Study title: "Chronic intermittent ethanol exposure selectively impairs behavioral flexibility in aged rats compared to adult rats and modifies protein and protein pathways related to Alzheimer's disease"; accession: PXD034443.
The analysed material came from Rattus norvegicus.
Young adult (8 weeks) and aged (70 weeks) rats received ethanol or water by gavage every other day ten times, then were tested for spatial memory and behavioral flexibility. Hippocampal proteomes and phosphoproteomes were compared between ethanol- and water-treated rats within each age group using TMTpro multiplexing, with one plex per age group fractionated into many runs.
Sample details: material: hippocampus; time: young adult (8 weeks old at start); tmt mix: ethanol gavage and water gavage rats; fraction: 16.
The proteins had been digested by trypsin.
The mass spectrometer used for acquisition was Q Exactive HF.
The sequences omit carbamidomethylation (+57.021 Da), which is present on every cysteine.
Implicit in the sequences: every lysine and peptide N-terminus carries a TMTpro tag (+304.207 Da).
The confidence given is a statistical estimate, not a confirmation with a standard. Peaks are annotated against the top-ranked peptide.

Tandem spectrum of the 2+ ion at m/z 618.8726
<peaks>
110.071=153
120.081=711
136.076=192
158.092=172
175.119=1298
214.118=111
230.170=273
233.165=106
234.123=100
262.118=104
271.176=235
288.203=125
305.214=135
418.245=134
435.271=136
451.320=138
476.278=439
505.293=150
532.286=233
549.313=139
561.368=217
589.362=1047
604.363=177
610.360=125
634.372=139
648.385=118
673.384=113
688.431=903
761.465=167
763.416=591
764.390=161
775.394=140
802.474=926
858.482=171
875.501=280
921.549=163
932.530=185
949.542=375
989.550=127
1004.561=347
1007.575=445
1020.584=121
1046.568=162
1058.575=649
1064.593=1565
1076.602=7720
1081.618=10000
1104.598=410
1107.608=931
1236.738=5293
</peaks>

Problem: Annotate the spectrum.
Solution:
175.119  y1
288.203  y2
435.271  y3
549.313  y4
648.385  y5
761.465  y6
875.501  y7
476.278  b2
589.362  b3
688.431  b4
802.474  b5
949.542  b6
158.092  y1-NH3
271.176  y2-NH3
418.245  y3-NH3
532.286  y4-NH3
858.482  y7-NH3
561.368  a3
921.549  a6
610.360  precursor-NH3++
1236.738  precursor
120.081  Imm-F
305.214  intact tag

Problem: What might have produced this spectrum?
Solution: GNLVNFLR
Match probability: 99%
Other possibilities: n/a

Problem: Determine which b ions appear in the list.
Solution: b2, b3, b4, b5 and b6.

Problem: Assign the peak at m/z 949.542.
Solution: The ion b6 gives the peak at m/z 949.542; it corresponds to the first 6 residues (GNLVNF), charge 1+.